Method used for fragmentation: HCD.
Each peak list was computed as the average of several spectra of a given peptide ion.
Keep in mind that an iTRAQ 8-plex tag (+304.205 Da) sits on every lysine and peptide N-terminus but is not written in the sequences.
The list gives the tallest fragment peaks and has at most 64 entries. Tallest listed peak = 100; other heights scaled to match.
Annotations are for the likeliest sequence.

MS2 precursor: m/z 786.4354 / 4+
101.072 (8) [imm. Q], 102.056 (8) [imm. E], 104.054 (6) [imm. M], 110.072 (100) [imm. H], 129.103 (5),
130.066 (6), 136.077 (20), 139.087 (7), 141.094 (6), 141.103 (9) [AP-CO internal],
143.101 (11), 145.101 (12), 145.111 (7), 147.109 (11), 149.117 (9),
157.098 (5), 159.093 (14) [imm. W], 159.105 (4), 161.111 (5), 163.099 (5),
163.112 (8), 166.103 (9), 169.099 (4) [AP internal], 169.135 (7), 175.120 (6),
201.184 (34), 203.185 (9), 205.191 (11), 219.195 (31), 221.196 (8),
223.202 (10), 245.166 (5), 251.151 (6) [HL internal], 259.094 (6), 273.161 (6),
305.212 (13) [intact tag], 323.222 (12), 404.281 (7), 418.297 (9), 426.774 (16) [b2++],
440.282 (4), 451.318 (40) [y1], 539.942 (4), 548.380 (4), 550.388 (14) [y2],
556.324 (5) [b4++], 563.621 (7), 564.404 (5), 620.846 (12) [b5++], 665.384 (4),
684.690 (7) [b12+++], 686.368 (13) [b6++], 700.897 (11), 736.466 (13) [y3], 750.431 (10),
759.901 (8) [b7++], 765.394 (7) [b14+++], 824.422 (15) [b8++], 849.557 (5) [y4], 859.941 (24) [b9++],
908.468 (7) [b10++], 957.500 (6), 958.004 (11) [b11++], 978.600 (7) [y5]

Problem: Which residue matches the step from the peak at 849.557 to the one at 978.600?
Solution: Spacing 129.043 -> glutamate (E), residue mass 129.043.

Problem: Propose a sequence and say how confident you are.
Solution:
1. KDMQEMFEAPVHLELWVK [99%]

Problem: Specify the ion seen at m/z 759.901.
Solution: m/z: 759.901 | Ion: b7++ | Description: the first 7 residues (KDMQEMF), charge 2+

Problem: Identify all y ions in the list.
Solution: y1, y2, y3, y4 and y5.

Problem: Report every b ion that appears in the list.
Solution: b2, b4, b5, b6, b7, b8, b9, b10, b11, b12 and b14.

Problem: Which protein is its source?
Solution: GTPase Era (era, P06616), residues 263 to 280.